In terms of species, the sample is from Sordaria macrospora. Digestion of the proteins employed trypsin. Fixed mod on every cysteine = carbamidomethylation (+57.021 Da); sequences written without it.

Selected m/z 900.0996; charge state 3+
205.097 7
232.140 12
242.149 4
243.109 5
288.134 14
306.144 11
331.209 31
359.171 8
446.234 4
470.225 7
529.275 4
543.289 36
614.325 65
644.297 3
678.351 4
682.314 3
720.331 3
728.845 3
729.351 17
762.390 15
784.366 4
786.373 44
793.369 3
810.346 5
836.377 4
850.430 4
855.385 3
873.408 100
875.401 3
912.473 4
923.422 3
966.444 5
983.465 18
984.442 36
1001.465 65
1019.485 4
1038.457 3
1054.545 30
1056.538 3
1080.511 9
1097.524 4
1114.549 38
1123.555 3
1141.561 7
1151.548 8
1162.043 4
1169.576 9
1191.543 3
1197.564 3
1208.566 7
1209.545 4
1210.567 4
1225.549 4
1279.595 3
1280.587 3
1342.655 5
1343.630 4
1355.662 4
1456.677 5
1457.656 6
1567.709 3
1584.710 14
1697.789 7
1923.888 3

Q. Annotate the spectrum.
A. 232.140 -> y2 +GR | 331.209 -> y3 +V | 446.234 -> y4 +D | 543.289 -> y5 +P | 614.325 -> y6 +A | 729.351 -> y7 +D | 786.373 -> y8 +G | 873.408 -> y9 +S | 1001.465 -> y10 +Q | 1114.549 -> y11 +L | 1923.888 -> y19 | 205.097 -> b2 +GF | 306.144 -> b3 +T | 1141.561 -> b12 | 1456.677 -> b15 +SNN | 728.845 -> b15(2+) | 984.442 -> y10-NH3 | 1097.524 -> y11-NH3 | 1697.789 -> y17-H2O | 288.134 -> b3-H2O | 359.171 -> b4-H2O | 529.275 -> b6-H2O | 644.297 -> b7-H2O | 1123.555 -> b12-H2O | 720.331 -> b15-NH3(2+) | 1567.709 -> b16-NH3 | 784.366 -> b16-NH3(2+) | 242.149 -> internal QL | 243.109 -> internal NQ

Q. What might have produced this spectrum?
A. GFTAGLDIHAASSNNQLQSGDAPDVGR (prob. 0.99)

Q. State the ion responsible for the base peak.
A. Peak at m/z 873.408, assigned y9: the last 9 residues (SGDAPDVGR), charge 1+.